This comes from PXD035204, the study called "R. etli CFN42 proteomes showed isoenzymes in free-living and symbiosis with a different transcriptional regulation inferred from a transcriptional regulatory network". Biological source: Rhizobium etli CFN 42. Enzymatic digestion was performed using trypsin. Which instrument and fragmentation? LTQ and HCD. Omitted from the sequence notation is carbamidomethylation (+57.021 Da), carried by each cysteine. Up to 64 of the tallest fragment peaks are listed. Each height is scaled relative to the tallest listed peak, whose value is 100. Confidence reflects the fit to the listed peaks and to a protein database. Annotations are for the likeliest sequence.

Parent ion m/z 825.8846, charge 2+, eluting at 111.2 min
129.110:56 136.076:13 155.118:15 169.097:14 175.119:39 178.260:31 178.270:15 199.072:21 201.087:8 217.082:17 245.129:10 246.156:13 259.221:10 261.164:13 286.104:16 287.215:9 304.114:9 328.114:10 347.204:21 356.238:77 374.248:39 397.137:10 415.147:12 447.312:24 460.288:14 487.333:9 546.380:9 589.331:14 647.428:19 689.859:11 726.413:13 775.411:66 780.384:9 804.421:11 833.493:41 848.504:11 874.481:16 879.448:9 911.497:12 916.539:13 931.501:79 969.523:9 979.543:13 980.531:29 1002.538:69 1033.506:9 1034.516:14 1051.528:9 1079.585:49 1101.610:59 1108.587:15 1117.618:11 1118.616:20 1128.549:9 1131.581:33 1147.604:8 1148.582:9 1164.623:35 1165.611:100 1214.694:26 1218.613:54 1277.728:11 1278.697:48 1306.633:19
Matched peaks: {"y1": 175.12, "b2-H2O": 199.07, "b2": 217.08, "y2": 246.16, "b3-H2O": 286.10, "b3": 304.11, "y3": 347.20, "b4-H2O": 415.15, "y4": 460.29, "y5": 589.33, "y6": 775.41, "y7": 874.48, "y8": 931.50, "y9": 1002.54, "y10": 1131.58, "y11": 1218.61}
Best candidate: ESSESEAGVWEITAR (99%)
Mods: none | Molecular formula: C69H107N19O28 | Protein: Hypothetical conserved protein (RHE_PE00428, Q2JZW1) | Location: 119-133 | Species: Rhizobium etli